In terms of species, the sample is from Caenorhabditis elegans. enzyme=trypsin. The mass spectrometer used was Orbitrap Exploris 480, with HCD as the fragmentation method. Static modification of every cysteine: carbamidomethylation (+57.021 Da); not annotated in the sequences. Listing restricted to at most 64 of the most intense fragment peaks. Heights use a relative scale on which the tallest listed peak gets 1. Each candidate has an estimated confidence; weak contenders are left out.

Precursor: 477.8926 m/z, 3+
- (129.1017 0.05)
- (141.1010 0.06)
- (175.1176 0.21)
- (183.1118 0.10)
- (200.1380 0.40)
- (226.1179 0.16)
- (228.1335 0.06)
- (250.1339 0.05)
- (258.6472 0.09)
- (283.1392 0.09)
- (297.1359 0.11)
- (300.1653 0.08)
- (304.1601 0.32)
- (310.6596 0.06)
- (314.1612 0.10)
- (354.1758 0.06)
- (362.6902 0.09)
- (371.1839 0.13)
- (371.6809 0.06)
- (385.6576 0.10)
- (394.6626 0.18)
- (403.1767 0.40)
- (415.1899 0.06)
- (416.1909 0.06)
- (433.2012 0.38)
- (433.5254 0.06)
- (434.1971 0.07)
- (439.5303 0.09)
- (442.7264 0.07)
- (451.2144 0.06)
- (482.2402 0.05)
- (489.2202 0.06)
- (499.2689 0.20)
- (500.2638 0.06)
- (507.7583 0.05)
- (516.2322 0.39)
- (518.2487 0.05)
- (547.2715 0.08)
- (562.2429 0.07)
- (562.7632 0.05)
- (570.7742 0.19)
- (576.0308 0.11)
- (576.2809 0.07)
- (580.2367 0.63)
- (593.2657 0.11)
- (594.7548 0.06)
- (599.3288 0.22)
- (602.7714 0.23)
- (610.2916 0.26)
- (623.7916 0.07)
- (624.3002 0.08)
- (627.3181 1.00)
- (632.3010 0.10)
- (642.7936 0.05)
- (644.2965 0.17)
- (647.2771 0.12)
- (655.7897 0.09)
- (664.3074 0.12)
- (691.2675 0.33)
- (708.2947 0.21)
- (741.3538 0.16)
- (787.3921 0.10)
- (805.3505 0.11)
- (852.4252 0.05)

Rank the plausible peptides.
NLRDQPQM(ox)EER
Chance of being right: 99%

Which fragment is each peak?
mz,ion
175.12,y1
200.14,a2
226.12,QP internal
228.13,b2
250.13,b4(2+)
304.16,y2
314.16,b5(2+)
354.18,b6-NH3(2+)
362.69,b6(2+)
394.66,y6-NH3(2+)
403.18,y6(2+)
415.19,y3-H2O
433.20,y3
482.24,b4-NH3
570.77,y9-CH4SO(2+)
580.24,y4
602.77,y9(2+)
610.29,b5-NH3
627.32,b5
644.30,y5-CH4SO
691.27,y5-NH3
708.29,y5
741.35,y6-CH4SO
805.35,y6
852.43,b7

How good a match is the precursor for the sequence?
With a calculated m/z of 477.8930, the error comes to -0.9 ppm.

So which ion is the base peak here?
The ion b5 accounts for m/z 627.3181: the first 5 residues (NLRDQ), charge 1+.

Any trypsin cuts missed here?
1 missed, following R3.

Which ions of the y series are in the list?
y1, y2, y3, y4, y5, y6 and y9.